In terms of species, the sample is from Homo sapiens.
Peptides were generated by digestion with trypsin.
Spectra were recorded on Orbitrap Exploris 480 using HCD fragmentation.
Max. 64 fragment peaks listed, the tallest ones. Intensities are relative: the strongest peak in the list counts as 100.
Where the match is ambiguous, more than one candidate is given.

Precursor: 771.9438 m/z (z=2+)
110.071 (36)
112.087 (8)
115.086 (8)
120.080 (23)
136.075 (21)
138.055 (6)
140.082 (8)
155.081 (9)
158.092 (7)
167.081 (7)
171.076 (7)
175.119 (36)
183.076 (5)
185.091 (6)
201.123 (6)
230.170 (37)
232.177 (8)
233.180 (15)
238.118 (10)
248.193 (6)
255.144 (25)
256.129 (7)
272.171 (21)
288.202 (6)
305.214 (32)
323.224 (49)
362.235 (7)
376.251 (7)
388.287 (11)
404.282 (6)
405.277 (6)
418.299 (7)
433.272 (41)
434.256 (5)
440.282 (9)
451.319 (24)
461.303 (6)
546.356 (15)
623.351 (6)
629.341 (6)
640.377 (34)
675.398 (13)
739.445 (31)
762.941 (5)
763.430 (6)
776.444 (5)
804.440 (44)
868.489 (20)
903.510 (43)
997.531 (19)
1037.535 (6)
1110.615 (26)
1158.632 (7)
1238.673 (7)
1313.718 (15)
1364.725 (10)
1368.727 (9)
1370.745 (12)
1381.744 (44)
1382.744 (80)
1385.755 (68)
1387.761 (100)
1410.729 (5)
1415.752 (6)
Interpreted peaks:
175.119 → y1 +R
272.171 → y2 +P
640.377 → y6
739.445 → y7 +V
868.489 → y8 +E
997.531 → y9 +E
1110.615 → y10 +L
433.272 → b1 +[+304.2071]-Q
546.356 → b2 +L
675.398 → b3 +E
804.440 → b4 +E
903.510 → b5 +V
1158.632 → b8 +PSA
158.092 → y1-NH3
255.144 → y2-NH3
623.351 → y6-NH3
405.277 → a1
776.444 → a4
762.941 → p-H2O^2+
763.430 → p-NH3^2+
238.118 → PSA-H2O internal
256.129 → PSA internal
112.087 → R-NH3 immonium
305.214 → intact tag
Possible sequences:
- [+304.2071]-QLEEVPSALPR (0.99)
Modifications: a TMTpro tag on the N-terminus | Precursor mass error: -0.5 ppm | Matched intensity: 40% | Bonds covered: 8 of 10 | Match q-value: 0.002 | Observed mass: 1541.873 Da | Cleavage: one end was not made by the enzyme | Residues the ladder does not order: P6-A8